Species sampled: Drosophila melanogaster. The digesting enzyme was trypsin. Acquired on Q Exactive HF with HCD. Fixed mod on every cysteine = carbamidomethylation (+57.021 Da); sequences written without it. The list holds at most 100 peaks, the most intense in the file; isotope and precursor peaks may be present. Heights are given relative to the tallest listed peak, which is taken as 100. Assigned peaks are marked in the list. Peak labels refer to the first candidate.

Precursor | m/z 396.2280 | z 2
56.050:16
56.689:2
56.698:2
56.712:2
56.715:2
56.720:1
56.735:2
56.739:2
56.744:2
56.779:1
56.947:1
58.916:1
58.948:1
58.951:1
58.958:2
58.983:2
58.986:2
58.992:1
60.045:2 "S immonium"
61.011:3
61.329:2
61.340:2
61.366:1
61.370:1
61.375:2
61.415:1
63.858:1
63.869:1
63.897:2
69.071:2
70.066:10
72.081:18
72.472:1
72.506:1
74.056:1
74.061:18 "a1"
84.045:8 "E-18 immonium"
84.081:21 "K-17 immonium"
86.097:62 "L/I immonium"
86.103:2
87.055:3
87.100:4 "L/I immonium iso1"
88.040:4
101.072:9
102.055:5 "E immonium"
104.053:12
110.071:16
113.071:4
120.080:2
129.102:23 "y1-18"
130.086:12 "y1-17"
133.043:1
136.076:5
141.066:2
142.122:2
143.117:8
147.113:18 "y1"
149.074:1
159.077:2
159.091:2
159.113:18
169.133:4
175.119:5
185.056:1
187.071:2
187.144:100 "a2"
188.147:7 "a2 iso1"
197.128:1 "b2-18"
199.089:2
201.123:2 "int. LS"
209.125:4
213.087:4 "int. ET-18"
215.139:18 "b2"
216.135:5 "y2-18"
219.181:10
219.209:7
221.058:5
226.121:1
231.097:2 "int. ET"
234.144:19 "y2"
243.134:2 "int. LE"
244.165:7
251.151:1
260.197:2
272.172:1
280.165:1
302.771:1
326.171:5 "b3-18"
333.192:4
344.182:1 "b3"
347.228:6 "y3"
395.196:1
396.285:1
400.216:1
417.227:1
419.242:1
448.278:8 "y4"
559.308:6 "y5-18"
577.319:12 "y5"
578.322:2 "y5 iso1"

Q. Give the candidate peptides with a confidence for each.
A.
#1 TLETLSK	0.99

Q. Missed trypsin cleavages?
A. There are none.

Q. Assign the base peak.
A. m/z 187.144 is due to a2, that is, the first 2 residues (TL), charge 1+, minus CO.

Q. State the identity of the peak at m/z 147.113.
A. The annotation at m/z 147.113 is y1, which stands for the last residue (K), charge 1+.